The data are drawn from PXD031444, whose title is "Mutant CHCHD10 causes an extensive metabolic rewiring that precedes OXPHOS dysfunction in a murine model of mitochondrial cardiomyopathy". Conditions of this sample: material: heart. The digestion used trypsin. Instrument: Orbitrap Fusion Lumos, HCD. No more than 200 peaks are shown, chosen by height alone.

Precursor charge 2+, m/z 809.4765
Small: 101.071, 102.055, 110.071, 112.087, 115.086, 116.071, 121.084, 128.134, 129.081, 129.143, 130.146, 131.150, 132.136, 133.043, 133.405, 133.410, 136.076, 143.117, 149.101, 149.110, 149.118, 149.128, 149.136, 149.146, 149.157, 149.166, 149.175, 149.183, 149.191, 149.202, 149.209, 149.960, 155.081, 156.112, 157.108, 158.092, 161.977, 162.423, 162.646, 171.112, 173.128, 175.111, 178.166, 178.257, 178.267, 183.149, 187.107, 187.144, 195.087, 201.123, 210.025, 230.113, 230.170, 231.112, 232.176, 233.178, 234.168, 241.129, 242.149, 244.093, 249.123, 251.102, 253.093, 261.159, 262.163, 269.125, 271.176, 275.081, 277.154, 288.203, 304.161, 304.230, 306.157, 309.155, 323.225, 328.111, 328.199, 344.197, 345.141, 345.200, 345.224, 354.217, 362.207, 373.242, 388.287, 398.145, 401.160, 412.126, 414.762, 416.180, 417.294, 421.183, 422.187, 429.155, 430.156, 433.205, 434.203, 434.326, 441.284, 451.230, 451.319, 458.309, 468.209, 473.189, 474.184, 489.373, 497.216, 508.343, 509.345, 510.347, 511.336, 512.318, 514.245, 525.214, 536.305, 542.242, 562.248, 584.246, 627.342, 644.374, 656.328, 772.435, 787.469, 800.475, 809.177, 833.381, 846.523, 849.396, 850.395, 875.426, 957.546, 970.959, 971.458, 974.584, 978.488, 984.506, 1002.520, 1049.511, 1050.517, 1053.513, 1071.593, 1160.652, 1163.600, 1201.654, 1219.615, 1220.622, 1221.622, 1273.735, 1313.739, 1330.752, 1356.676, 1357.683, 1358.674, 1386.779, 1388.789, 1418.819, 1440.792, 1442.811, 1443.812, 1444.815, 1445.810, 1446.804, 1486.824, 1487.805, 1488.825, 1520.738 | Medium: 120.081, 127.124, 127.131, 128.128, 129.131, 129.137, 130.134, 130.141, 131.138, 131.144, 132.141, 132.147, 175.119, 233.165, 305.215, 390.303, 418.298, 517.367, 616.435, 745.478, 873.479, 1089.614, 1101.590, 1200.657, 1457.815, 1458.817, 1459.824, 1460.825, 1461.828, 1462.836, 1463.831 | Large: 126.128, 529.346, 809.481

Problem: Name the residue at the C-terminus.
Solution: R, arginine.

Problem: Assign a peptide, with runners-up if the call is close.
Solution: (+304.21)-IVVETQDALGLR
Confidence in the match: confident, 99%
Other contenders: -

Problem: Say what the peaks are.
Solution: y1 175.119; y2 288.203; y3 345.224; y4 458.309; y5 529.346; y6 644.374; y7 772.435; y8 873.479; y9 1002.520; y10 1101.590; y11 1200.657; b1 418.298; b2 517.367; b3 616.435; b4 745.478; b5 846.523; b6 974.584; b7 1089.614; b8 1160.652; b9 1273.735; b10 1330.752; y1-H2O 157.108; y1-NH3 158.092; y2-NH3 271.176; y3-NH3 328.199; y4-NH3 441.284; y5-NH3 512.318; y6-NH3 627.342; y9-H2O 984.506; b7-H2O 1071.593; b10-NH3 1313.739; a1 390.303; a2 489.373; precursor-H2O²⁺ 800.475; precursor²⁺ 809.481; int. LG-CO 143.117; int. LG 171.112; int. TQ 230.113; int. ALG 242.149; int. QD 244.093; int. TQD 345.141; int. TQDA 416.180; int. ETQD 474.184; imm Q 101.071; imm E 102.055; imm R-NH3 112.087; intact tag 305.215; reporter 126.128; reporter 127.124; reporter 127.131; reporter 128.128; reporter 128.134; reporter 129.131; reporter 129.137; reporter 129.143; reporter 130.134; reporter 130.141; reporter 130.146; reporter 131.138; reporter 131.144; reporter 131.150; reporter 132.136; reporter 132.141; reporter 132.147; y11 iso1 1201.654

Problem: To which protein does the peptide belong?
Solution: Cadherin-5 (Cdh5, P55284), residues 223 to 234.

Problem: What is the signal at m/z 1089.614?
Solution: The peak at m/z 1089.614 is the ion b7, which here means the first 7 residues (IVVETQD), charge 1+.

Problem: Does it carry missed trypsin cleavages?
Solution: Missed cleavages: none.

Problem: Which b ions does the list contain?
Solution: b1, b2, b3, b4, b5, b6, b7, b8, b9 and b10.